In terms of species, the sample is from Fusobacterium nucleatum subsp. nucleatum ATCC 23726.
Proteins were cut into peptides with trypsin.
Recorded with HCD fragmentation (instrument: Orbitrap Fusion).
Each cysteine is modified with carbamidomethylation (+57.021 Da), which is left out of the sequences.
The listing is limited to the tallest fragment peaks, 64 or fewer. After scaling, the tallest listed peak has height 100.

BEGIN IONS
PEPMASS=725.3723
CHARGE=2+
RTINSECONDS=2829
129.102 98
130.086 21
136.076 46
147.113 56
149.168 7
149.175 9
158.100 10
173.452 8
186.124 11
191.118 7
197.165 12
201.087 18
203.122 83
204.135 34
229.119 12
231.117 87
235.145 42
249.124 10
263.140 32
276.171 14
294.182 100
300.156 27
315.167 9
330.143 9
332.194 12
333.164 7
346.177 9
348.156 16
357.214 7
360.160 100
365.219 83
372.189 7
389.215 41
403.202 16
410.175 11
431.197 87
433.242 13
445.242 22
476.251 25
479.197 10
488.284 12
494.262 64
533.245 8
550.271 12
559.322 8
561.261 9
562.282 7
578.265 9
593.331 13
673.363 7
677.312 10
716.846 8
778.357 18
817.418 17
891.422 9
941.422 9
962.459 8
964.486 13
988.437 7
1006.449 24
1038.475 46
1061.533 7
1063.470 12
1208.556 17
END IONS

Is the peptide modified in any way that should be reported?
No.

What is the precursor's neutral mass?
Using (m/z − 1.00728) × 2, the mass is 1448.730 Da.

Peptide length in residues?
The peptide is 14 residues long.

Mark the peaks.
147.113 → y1
204.135 → y2
332.194 → y3
389.215 → y4
488.284 → y5
559.322 → y6
673.363 → y7
817.418 → y9
964.486 → y10
1208.556 → y12
357.214 → b3
891.422 → b8
962.459 → b9
1061.533 → b10
129.102 → y1-H2O
130.086 → y1-NH3
186.124 → y2-H2O
315.167 → y3-NH3
372.189 → y4-NH3

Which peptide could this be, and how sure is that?
KIDEFGSNAVGQGK (prob. 0.99)
Likely co-fragmented peptide: YVM(+15.99)PYTDETGQK [z=2] - b2 263.140, b3 410.175, y4 433.242, y5 562.282, y6 677.312, y7 778.357, y8 941.422, y9 1038.475